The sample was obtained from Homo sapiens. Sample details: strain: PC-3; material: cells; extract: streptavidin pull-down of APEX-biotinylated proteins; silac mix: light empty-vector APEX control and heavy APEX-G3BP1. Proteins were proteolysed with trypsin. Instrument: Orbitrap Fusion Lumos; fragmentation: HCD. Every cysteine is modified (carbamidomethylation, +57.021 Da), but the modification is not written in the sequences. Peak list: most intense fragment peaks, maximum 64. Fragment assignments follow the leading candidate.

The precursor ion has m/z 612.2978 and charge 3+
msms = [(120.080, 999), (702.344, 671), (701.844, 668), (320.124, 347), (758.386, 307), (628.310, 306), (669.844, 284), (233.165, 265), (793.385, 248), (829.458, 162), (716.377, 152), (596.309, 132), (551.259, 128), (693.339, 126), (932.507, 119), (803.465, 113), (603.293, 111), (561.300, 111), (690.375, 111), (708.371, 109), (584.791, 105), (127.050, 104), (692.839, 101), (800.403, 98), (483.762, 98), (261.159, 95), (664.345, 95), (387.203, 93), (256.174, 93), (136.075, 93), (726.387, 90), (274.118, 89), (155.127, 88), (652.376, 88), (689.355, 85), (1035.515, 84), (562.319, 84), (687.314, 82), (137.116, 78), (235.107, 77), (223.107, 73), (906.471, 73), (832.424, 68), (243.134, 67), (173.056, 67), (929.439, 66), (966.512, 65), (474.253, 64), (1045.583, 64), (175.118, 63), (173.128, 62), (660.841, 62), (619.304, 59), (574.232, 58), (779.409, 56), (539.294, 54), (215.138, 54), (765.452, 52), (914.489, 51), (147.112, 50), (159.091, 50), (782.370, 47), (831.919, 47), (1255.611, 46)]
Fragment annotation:
ion	m/z
imm F	120.080
y1-H2O	137.116
y1	155.127
b2	173.056
int IE-CO	215.138
int FL-CO	233.165
int FS	235.107
int IE	243.134
y2	256.174
int FL	261.159
b3	320.124
y4	474.253
y8²⁺	483.762
y5-CH4SO	539.294
b10-H2O²⁺	551.259
y10²⁺	584.791
y11-CH4SO²⁺	596.309
y5	603.293
y11-H2O²⁺	619.304
y11²⁺	628.310
y6-CH4SO	652.376
y12-CH4SO²⁺	669.844
y12-H2O²⁺	692.839
y12-NH3²⁺	693.339
y12²⁺	701.844
y12²⁺ M+1	702.344
y6	716.377
y13-CH4SO²⁺	726.387
y13²⁺	758.386
y7	829.458
y14²⁺	831.919
y14²⁺ M+1	832.424
y8	966.512
y11	1255.611
Assignment: GDFLFSSDHLIEM(ox)ATK(+8), probability 0.99
Molecular formula: C75[13C]6H123N17[15N]2O27S
Precursor mass error: +0.9 ppm
Intensity explained: 71%
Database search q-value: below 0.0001
Protein: Unconventional myosin-Ib (MYO1B, O43795)
Protein positions: 1061-1076
Neutral mass: 1833.872 Da
Order taken from the database: G1-D2, S7-D8, M13-A14